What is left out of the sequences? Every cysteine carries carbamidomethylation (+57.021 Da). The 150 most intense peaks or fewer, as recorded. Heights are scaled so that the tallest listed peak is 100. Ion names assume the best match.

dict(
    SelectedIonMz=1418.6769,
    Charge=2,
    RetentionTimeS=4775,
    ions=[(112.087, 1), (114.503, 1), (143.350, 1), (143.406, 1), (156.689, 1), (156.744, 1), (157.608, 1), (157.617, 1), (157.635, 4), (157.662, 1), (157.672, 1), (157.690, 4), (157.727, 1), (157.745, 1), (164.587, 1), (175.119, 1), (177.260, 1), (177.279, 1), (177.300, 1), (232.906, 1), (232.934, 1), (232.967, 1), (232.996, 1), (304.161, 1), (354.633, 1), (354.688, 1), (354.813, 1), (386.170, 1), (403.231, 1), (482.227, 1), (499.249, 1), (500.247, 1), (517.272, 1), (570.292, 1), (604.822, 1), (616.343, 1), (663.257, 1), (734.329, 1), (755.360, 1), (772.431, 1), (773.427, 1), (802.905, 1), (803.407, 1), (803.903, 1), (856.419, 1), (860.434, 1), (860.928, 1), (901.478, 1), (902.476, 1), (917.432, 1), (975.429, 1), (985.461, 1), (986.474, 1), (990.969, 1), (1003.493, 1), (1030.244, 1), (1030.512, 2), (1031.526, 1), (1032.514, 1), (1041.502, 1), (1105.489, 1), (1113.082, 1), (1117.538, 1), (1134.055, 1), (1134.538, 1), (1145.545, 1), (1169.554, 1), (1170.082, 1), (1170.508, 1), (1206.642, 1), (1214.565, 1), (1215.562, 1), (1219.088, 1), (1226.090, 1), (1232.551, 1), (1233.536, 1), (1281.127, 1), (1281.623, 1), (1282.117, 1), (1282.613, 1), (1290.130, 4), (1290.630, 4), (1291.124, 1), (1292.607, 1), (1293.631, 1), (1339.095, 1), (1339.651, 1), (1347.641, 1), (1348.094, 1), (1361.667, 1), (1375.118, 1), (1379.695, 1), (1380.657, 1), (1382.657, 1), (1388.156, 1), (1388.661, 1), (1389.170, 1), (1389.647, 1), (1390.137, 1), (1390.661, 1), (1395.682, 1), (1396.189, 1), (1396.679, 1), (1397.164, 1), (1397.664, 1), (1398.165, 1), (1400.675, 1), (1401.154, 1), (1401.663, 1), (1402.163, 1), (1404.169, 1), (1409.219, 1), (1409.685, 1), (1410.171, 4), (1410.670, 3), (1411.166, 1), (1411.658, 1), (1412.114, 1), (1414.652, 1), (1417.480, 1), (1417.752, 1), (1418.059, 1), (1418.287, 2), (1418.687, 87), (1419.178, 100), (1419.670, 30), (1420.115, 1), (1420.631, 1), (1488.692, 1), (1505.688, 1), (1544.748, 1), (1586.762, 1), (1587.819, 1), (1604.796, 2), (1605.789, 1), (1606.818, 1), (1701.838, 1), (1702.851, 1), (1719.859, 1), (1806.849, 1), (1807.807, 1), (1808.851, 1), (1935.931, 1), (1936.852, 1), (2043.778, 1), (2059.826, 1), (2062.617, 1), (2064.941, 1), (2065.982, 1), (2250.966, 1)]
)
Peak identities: immonium R-NH3 112.087, y(1) 175.119, y(2) 304.161, b(4) 386.170, y(3) 403.231, b(5)-NH3 482.227, b(5) 499.249, y(4)-NH3 500.247, y(4) 517.272, b(6) 570.292, y(5) 616.343, b(8) 755.360, y(7) 772.431, y(14)++ 802.905, y(14)++ 13C 803.407, y(14)++ 13C2 803.903, b(9) 856.419, y(15)++ 860.434, y(15)++ 13C 860.928, y(8) 901.478, y(8) 13C 902.476, y(16)++ 917.432, b(10)-H2O 985.461, y(17)++ 990.969, b(10) 1003.493, y(9) 1030.512, y(18)-H2O++ 1032.514, y(18)++ 1041.502, b(11) 1117.538, y(20)++ 1134.055, y(10) 1145.545, y(21)++ 1169.554, b(12)-H2O 1214.565, b(12)-H2O 13C 1215.562, y(22)++ 1226.090, b(12) 1232.551, y(23)-H2O++ 1281.127, y(23)-NH3++ 1281.623, y(23)-NH3++ 13C 1282.117, y(23)-NH3++ 13C2 1282.613, y(23)++ 1290.130, y(23)++ 13C 1290.630, y(23)++ 13C2 1291.124, y(11) 1292.607, y(24)++ 1347.641, b(14) 1388.661, precursor-H2O++ 1409.685, precursor-NH3++ 1410.171, precursor-NH3++ 13C 1410.670, precursor-NH3++ 13C2 1411.166, precursor-NH3++ 13C3 1411.658, precursor++ 1418.687, precursor++ 13C 1419.178, precursor++ 13C2 1419.670, y(13)-NH3 1488.692, b(15) 1544.748, y(14)-H2O 1586.762, y(14) 1604.796, y(14) 13C 1605.789, y(15)-H2O 1701.838, y(15)-H2O 13C 1702.851, y(15) 1719.859, b(17) 1806.849, b(19) 2064.941
Putative IDs:
* AADQIAGQTFNDVGRFDEEGVVNVER, probability 99%
PTMs: none
Formula: C120H186N36O44
Calculated monoisotopic mass: 2835.3424 Da
Bond coverage: 21 of 25
Order taken from the database: G7-Q8, V13-G14, G20-V21

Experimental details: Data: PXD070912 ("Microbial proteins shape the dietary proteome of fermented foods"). Experimental condition: material: tempeh; extract: SDS lysate, S-Trap tryptic peptides. Peptides were produced with trypsin as the protease. For these measurements the instrument was Orbitrap Exploris 480 and fragmentation was done by HCD.